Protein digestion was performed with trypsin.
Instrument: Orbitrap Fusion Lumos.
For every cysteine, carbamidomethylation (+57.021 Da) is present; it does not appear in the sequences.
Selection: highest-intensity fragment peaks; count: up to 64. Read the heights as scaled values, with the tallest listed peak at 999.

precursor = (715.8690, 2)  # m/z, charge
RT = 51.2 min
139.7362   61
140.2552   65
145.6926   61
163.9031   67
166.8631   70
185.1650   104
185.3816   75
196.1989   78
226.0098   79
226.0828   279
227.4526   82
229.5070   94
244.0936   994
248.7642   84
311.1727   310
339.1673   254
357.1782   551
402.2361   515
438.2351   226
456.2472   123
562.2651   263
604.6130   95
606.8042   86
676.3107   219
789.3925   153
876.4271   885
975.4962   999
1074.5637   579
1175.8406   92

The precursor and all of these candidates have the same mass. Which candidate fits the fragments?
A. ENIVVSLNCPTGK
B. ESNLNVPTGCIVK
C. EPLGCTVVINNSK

A, sequence ENIVVSLNCPTGK. Totals of matched b and y ions: 10 for A, 0 for B and 0 for C.

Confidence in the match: confident, 99%
Fragment matches:
  402.2361 y4
  562.2651 y5
  676.3107 y6
  789.3925 y7
  876.4271 y8
  975.4962 y9
  1074.5637 y10
  244.0936 b2
  357.1782 b3
  456.2472 b4
  226.0828 b2-H2O
  339.1673 b3-H2O
  438.2351 b4-H2O